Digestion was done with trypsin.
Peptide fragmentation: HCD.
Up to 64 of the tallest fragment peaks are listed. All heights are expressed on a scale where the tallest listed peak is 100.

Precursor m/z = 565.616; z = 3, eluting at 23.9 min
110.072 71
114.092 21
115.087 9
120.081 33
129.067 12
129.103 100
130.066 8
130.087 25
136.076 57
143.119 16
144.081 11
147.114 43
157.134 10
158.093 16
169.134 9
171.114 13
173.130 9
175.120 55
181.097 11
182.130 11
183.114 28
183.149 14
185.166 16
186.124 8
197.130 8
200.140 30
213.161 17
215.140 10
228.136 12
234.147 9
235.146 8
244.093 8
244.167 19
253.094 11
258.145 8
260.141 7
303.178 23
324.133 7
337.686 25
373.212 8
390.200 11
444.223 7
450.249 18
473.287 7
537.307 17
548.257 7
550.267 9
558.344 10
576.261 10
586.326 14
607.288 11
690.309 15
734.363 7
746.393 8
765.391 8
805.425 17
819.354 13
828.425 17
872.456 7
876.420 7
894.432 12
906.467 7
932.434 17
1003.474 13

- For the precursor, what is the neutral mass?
  Take the m/z, subtract 1.00728, multiply what remains by 3, and you get 1693.826 Da.

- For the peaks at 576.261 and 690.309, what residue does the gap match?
  The separation is 114.048, consistent with asparagine (N) at residue mass 114.043.

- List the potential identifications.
  QVLVDHALENGENEK
Match probability: 99%

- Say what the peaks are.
  m/z 110.072: imm H
m/z 129.103: y(1)-H2O
m/z 130.066: y(2)-NH3^2
m/z 130.087: y(1)-NH3
m/z 147.114: y(1)
m/z 200.140: a(2)
m/z 228.136: b(2)
m/z 258.145: y(2)-H2O
m/z 324.133: DHA internal
m/z 337.686: b(6)-H2O^2
m/z 390.200: y(3)
m/z 537.307: b(5)-H2O
m/z 576.261: y(5)
m/z 690.309: y(6)
m/z 734.363: y(13)^2
m/z 746.393: b(7)-NH3
m/z 819.354: y(7)
m/z 932.434: y(8)
m/z 1003.474: y(9)

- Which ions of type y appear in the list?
  y1, y3, y5, y6, y7, y8, y9 and y13.

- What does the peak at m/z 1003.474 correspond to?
  The peak at m/z 1003.474 is the ion y(9), which here means the last 9 residues (ALENGENEK), charge 1+.

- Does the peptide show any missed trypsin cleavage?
  Missed cleavages: none.

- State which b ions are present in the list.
  b2.